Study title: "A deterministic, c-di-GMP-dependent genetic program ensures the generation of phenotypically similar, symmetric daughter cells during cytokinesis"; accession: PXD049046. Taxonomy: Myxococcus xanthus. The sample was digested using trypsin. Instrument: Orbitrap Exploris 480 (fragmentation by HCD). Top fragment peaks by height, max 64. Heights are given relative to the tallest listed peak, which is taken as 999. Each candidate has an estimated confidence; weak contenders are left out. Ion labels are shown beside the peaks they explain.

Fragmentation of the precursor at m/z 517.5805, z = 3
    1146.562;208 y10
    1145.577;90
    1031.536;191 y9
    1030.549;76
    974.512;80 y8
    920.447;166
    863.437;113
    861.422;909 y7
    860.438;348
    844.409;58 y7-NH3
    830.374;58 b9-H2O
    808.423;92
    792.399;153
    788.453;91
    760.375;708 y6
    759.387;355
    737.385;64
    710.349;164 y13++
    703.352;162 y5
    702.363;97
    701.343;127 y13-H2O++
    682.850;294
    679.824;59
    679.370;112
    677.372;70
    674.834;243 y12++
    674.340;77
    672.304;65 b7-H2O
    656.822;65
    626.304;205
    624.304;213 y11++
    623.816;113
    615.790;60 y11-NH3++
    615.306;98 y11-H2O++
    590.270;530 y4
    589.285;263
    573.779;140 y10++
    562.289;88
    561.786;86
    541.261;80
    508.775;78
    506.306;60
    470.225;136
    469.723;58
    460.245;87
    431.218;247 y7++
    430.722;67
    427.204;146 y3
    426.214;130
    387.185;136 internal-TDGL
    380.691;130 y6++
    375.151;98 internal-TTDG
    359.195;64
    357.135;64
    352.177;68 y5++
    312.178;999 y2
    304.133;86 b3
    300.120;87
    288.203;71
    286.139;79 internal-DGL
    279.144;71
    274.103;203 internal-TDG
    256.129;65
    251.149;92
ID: MATTDGLTGLYN[+0.9840]HR, 0.99
Formula: C65H103N19O23S | Calculated mass: 1549.7195 Da | Precursor error: +0.1 ppm | Explained intensity: 59% | Bond coverage: 12 of 13 | Species: Myxococcus xanthus | Measured neutral mass: 1549.720 Da | Order not fixed by the main ion series: H13-R14